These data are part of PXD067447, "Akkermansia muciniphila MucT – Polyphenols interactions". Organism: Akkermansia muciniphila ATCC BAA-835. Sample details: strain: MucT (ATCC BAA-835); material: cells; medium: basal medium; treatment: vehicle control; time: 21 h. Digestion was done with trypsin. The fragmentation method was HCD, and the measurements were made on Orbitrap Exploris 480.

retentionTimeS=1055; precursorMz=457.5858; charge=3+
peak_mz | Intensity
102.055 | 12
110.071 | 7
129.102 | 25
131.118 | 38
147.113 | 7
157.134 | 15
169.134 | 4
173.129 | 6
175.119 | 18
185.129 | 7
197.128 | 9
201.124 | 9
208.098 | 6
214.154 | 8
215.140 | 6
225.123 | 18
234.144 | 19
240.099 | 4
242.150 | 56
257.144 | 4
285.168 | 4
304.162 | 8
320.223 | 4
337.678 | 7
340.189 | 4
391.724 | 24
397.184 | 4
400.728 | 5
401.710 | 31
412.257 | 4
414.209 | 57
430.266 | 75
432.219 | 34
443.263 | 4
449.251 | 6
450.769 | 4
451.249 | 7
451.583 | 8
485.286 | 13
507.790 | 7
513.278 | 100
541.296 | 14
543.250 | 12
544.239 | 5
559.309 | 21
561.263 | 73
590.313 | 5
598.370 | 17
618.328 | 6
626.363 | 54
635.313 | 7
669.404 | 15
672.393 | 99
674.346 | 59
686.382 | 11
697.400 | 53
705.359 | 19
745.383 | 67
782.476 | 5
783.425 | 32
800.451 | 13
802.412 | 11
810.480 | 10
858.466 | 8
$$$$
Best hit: RQEVIALEQER
Estimated probability: 99%
Modifications: none | Molecular formula: C57H99N19O20 | Intensity explained: 51% | Bond coverage: 9 of 10 | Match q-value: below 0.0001 | Protein match: Outer membrane chaperone Skp (OmpH) (Amuc_0405, B2UND1) | Residues: 101-111 | Protein's organism: Akkermansia muciniphila | Neutral mass: 1369.736 Da | Residues whose order the peaks leave open: R1-Q2
Fragment ions: b4 513.278 | y4 561.263 | y6 745.383 | y5 674.346 | b3 414.209 | b5 626.363 | b6 697.400 | y3 432.219 | y1 175.119 | a5 598.370 | internal IA-CO 157.134 | a6 669.404 | a4 485.286 | E immonium 102.055 | y4-H2O 543.250 | b7 810.480 | p-H2O+++ 451.583 | y7 858.466 | y2 304.162 | y5++ 337.678 | internal IA 185.129 | y3-NH3++ 208.098 | y4-NH3 544.239 | b2 285.168 | b3-NH3 397.184 | b4++ 257.144
Further peaks fit a co-eluting peptide: LQIEPVSK [z=2] - y1 147.113 | y2 234.144 | b2 242.150 | y4 430.266 | y5 559.309 | y6 672.393 | y7 800.451